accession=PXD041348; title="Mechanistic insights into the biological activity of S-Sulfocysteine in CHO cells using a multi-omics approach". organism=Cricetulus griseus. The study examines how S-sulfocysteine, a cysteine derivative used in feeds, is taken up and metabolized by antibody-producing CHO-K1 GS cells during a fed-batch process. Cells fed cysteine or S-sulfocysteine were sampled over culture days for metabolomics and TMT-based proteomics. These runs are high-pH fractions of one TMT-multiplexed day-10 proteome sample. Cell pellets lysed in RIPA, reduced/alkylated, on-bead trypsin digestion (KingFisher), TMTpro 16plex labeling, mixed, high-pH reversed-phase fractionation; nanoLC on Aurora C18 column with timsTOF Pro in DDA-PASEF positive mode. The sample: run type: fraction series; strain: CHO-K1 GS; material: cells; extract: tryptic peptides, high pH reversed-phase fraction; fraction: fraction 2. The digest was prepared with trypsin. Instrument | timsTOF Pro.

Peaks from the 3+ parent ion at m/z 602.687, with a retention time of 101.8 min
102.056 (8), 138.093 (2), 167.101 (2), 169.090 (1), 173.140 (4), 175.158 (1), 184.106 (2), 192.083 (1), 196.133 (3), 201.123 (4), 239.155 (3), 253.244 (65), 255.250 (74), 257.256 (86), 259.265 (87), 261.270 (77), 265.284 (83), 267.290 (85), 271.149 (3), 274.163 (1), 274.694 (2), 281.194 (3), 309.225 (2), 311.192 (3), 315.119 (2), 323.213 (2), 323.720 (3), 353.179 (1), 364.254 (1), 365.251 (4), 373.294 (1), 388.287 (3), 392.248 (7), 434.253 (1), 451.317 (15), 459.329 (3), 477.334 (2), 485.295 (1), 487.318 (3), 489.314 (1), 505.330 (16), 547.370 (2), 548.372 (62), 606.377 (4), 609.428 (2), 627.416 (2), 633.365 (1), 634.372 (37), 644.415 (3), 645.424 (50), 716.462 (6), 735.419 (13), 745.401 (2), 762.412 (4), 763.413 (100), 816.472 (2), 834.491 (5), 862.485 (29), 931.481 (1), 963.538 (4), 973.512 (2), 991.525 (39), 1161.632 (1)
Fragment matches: 451.317 = y1; 548.372 = y2; 645.424 = y3; 323.213 = y3(2+); 716.462 = y4; 392.248 = b1; 505.330 = b2; 634.372 = b3; 763.413 = b4; 862.485 = b5; 991.525 = b6; 1161.632 = b8; 627.416 = y3-H2O; 487.318 = b2-H2O; 745.401 = b4-H2O; 973.512 = b6-H2O; 364.254 = a1; 477.334 = a2; 606.377 = a3; 735.419 = a4; 834.491 = a5; 102.056 = immonium E
Putative peptide: (tmtpro)-SIEEVEVAPPK(tmtpro) [0.99]
Bonds covered: 10 of 10 | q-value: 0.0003 | Neutral mass: 1805.039 Da | Termini: one end was not made by the enzyme | Stretches of unproven order: none